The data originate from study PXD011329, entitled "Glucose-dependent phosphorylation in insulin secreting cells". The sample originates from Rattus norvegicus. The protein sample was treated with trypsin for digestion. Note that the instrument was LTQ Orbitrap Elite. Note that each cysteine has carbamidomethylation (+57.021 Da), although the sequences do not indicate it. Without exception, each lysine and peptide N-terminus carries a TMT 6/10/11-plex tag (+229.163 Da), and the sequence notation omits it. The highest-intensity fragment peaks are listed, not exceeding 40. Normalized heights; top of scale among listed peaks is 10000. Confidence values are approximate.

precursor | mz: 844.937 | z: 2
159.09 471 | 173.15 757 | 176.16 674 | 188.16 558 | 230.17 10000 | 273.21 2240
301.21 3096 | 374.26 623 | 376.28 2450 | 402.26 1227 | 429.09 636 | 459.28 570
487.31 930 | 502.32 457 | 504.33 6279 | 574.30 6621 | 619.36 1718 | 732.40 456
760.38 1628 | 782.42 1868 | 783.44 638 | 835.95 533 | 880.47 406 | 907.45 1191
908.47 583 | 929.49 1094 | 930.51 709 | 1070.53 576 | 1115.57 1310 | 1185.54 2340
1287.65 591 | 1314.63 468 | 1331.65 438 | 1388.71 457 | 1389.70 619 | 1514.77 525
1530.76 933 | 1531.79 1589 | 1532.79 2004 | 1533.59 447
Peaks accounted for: Imm-W 159.09; intact tag 230.17; a1 273.21; b1 301.21; a2 374.26; y1 376.28; b2 402.26; b3 459.28; y2-NH3 487.31; y2 504.33; b4 574.30; y3 619.36; b5 760.38; y4 782.42; b6 907.45; y5 929.49; y6 1115.57; b8 1185.54
Top hit: ATGDWFYDQK (0.99)
Mods: only the fixed ones | Formula: C73[13C]8H115N15[15N]2O22 | Calculated monoisotopic mass: 1687.8612 Da | Backbone bonds with an ion: 9 of 9 | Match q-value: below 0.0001 | Protein match: Synaptotagmin-like protein 4 (Sytl4, Q8VHQ7) | Organism: Rattus norvegicus | Residues the ladder does not order: none